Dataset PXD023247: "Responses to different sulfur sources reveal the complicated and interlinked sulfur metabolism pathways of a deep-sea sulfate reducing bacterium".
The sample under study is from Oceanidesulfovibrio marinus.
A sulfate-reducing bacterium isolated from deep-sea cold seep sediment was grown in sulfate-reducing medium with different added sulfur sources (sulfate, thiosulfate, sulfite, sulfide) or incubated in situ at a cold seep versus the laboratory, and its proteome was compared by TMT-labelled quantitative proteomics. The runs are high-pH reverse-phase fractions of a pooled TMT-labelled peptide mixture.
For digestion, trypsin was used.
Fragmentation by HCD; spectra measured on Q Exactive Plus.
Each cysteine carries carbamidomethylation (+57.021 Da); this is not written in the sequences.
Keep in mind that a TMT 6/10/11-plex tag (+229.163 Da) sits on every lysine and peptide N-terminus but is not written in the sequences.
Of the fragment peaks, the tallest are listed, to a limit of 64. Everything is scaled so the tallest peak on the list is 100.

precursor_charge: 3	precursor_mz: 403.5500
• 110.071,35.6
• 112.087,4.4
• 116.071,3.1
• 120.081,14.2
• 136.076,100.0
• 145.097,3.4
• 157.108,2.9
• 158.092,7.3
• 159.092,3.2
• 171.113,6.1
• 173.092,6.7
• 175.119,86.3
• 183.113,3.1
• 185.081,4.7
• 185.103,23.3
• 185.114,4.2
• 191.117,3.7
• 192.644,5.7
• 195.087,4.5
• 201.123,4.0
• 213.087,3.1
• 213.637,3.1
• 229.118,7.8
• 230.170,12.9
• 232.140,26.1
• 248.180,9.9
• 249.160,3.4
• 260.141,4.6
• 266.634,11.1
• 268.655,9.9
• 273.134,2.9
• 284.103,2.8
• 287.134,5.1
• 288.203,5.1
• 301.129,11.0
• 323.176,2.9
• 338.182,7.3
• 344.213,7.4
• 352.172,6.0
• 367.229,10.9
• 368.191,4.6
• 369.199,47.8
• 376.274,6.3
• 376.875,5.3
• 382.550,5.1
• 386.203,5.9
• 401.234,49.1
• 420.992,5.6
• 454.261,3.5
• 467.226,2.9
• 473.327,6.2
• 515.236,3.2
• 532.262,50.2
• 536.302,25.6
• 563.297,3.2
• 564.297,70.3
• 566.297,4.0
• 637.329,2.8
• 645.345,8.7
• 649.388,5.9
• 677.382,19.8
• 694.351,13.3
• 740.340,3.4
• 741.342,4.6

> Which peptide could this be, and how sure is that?
NGYIYHGR, almost certain

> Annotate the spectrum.
175.12 y1, 232.14 y2, 369.20 y3, 185.10 y3^2, 532.26 y4, 266.63 y4^2, 645.35 y5, 323.18 y5^2, 344.21 b1, 401.23 b2, 564.30 b3, 677.38 b4, 157.11 y1-H2O, 158.09 y1-NH3, 352.17 y3-NH3, 515.24 y4-NH3, 536.30 a3, 649.39 a4, 195.09 int HG, 273.13 int YH-CO, 301.13 int YH, 110.07 imm H, 112.09 imm R-NH3, 136.08 imm Y, 230.17 whole tag